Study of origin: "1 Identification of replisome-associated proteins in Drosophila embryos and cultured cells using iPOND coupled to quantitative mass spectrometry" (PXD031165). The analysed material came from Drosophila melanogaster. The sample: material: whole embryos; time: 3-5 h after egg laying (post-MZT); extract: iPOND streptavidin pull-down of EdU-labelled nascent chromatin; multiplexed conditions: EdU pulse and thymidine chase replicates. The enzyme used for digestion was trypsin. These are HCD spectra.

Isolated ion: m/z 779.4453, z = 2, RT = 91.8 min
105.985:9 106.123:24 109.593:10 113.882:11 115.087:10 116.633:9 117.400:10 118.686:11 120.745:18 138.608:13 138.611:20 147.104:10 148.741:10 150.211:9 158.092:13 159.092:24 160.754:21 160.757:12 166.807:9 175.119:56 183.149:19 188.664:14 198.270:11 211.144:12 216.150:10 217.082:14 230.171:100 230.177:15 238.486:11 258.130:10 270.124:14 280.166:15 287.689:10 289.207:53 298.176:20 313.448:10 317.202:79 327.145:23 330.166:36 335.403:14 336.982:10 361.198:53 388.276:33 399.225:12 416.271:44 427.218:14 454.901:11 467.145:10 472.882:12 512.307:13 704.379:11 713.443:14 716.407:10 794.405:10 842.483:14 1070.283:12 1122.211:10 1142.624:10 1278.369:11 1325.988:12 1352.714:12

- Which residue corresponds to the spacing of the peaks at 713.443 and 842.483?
  A gap of 129.040 fits glutamate (E), residue mass 129.043.

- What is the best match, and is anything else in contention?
  - (+229.16)-SVPLSELLEWR, probability 99%

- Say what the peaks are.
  {"230.171": "tag ion", "317.202": "b1", "175.119": "y1", "361.198": "y2", "289.207": "a1", "416.271": "b2", "330.166": "internal LSE", "388.276": "a2", "159.092": "imm W", "298.176": "internal PLS", "280.166": "internal PLS-H2O", "713.443": "b5", "842.483": "b6", "427.218": "internal PLSE", "158.092": "y1-NH3", "1142.624": "y9", "716.407": "y5"}

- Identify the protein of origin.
  Midasin (Dmel\CG13185, A8DYB0), residues 3159 to 3169.